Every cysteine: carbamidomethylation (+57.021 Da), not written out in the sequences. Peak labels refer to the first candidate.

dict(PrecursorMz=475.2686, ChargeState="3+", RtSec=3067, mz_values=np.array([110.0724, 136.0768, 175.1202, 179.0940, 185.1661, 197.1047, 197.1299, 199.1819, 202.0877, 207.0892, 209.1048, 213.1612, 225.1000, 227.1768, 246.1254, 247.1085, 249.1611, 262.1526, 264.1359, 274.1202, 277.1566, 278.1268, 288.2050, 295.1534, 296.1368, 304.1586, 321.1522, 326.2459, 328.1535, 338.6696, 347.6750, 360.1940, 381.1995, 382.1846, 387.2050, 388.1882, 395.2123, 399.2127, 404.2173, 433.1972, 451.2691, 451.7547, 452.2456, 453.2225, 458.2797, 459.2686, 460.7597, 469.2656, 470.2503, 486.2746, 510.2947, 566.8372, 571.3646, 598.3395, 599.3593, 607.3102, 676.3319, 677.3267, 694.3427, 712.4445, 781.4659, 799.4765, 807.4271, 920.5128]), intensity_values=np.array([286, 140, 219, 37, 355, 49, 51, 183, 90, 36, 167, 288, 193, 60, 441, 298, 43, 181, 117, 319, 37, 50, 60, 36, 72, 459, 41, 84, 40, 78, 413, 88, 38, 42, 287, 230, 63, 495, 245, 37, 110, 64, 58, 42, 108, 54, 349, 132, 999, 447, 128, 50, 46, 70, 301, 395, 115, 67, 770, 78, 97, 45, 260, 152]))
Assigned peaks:
175.1202,y1 +R
262.1526,y2 +S
399.2127,y3 +H
470.2503,y4 +A
607.3102,y5 +H
304.1586,y5++
694.3427,y6 +S
347.6750,y6++
807.4271,y7 +L
404.2173,y7++
920.5128,y8 +L
460.7597,y8++
510.2947,y9++ +V
566.8372,y10++ +L
381.1995,y3-H2O
382.1846,y3-NH3
453.2225,y4-NH3
295.1534,y5-H2O++
676.3319,y6-H2O
338.6696,y6-H2O++
395.2123,y7-H2O++
451.7547,y8-H2O++
452.2456,y8-NH3++
274.1202,b2-H2O
387.2050,b3-H2O
388.1882,b3-NH3
486.2746,b4-H2O
599.3593,b5-H2O
712.4445,b6-H2O
799.4765,b7-H2O
264.1359,a2
469.2656,parent-H2O+++
185.1661,internal LV-CO
197.1047,internal SH-CO
199.1819,internal LL-CO
207.0892,internal SH-H2O
209.1048,internal HA
213.1612,internal LV
225.1000,internal SH
227.1768,internal LL
249.1611,internal YL-CO
277.1566,internal YL
278.1268,internal SHA-H2O
296.1368,internal SHA
326.2459,internal LVL
433.1972,internal SHAH
451.2691,internal LLSH
110.0724,imm H
136.0768,imm Y
Best candidate: QYLVLLSHAHSR
Est. probability: 99%
Elemental formula: C64H102N20O17
Mass error: +7.6 ppm
Species: Homo sapiens
Observed mass: 1422.784 Da
Order not fixed by the main ion series: Q1-Y2

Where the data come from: Species of origin: Homo sapiens. MS2 fragmentation method: HCD.